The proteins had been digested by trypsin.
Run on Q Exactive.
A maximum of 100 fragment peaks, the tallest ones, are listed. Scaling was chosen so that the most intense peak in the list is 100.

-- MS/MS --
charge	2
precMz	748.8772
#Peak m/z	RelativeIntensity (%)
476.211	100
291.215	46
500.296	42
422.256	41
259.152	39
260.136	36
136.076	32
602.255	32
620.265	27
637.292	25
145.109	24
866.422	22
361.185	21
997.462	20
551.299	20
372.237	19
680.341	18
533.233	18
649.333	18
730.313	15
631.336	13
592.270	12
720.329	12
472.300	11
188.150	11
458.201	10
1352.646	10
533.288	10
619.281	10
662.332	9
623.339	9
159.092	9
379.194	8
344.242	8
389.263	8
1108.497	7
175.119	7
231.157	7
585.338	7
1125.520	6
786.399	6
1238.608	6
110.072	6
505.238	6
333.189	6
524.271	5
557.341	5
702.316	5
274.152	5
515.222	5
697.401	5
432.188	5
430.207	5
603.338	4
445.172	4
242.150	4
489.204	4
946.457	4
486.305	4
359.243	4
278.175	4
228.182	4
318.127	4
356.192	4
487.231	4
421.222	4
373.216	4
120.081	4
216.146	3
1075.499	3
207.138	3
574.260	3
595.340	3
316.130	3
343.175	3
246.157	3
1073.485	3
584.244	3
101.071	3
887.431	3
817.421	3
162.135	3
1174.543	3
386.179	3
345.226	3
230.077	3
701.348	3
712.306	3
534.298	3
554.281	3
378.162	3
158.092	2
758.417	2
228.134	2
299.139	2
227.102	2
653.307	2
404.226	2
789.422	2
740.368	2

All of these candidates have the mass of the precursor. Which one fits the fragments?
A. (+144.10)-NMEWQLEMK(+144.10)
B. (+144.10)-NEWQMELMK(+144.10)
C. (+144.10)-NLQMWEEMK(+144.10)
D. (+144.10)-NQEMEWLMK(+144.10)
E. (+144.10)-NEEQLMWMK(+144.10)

C
Matched ions (b and y): 8 for A, 5 for B, 15 for C, 5 for D and 5 for E.

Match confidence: 99%
Labelled peaks:
| m/z | ion |
|---|---|
| 291.215 | y1 |
| 422.256 | y2 |
| 551.299 | y3 |
| 680.341 | y4 |
| 866.422 | y5 |
| 997.462 | y6 |
| 1125.520 | y7 |
| 1238.608 | y8 |
| 259.152 | b1 |
| 372.237 | b2 |
| 500.296 | b3 |
| 631.336 | b4 |
| 817.421 | b5 |
| 946.457 | b6 |
| 1075.499 | b7 |
| 533.288 | y3-H2O |
| 662.332 | y4-H2O |
| 1108.497 | y7-NH3 |
| 231.157 | a1 |
| 344.242 | a2 |
| 472.300 | a3 |
| 603.338 | a4 |
| 789.422 | a5 |
| 740.368 | precursor-NH3²⁺ |
| 445.172 | int(WEE) |
| 101.071 | immonium Q |
| 159.092 | immonium W |
| 145.109 | whole tag |